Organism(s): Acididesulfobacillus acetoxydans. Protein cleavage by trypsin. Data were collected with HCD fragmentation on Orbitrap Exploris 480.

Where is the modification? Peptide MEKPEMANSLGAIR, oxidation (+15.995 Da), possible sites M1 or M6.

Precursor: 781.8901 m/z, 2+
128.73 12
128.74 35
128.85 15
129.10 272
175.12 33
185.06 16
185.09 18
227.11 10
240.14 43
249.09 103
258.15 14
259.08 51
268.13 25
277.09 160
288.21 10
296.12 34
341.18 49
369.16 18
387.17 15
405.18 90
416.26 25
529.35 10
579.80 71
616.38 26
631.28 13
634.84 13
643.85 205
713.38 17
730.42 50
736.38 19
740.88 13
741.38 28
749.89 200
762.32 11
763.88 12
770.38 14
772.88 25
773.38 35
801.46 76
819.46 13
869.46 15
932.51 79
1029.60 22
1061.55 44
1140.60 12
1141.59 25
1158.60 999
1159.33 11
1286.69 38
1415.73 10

b2 at 277.09, y12²⁺ at 643.85 and y11 at 1158.60 can be explained by M1 but not by M6. The modification sits at M1, so the peptide is M(ox)EKPEMANSLGAIR.

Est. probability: 99%
Peak labels:
* 1158.60 = y11
* 643.85 = y12²⁺
* 749.89 = p-CH4SO²⁺
* 277.09 = b2
* 249.09 = a2
* 405.18 = b3
* 932.51 = y9
* 801.46 = y8
* 579.80 = y11²⁺
* 259.08 = b2-H2O
* 730.42 = y7
* 341.18 = b3-CH4SO
* 1061.55 = y10
* 240.14 = internal EK-H2O
* 1286.69 = y12
* 773.38 = p-NH3²⁺
* 175.12 = y1
* 616.38 = y6
* 1141.59 = y11-NH3
* 772.88 = p-H2O²⁺
* 416.26 = y4
* 387.17 = b3-H2O
* 258.15 = internal EK
* 631.28 = b5
* 634.84 = y12-H2O²⁺
* 1140.60 = y11-H2O
* 762.32 = b6
* 529.35 = y5
* 227.11 = internal PE
* 288.21 = y2
* 1415.73 = y13